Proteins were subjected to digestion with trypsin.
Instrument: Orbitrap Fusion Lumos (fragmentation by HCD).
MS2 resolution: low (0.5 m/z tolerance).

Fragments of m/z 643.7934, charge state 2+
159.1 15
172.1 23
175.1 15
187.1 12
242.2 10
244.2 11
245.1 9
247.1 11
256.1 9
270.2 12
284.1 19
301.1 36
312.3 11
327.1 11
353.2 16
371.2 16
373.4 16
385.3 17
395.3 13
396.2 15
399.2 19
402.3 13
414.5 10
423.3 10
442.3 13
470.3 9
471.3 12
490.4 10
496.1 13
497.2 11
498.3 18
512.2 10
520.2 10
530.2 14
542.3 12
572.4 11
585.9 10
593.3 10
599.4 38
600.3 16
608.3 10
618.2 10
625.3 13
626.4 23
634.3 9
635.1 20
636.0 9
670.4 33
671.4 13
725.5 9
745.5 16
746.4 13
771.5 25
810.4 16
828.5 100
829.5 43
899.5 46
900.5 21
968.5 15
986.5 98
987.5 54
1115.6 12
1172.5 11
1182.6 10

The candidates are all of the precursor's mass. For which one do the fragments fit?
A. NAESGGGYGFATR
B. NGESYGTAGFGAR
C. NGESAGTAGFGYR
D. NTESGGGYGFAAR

(C)
In terms of matched b and y ions, the counts are 6 for A, 8 for B, 15 for C and 4 for D.

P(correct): 0.99
Peak assignments: 172.1 b2 | 175.1 y1 | 284.1 b3-NH3 | 301.1 b3 | 371.2 b4-NH3 | 395.3 y3 | 442.3 b5-NH3 | 498.3 b6-H2O | 542.3 y4 | 599.4 y5 | 635.1 p-H2O²⁺ | 670.4 y6 | 671.4 y6 M+1 | 745.5 b9 | 771.5 y7 | 810.4 y8-H2O | 828.5 y8 | 829.5 y8 M+1 | 899.5 y9 | 900.5 y9 M+1 | 968.5 y10-H2O | 986.5 y10 | 987.5 y10 M+1 | 1115.6 y11 | 1172.5 y12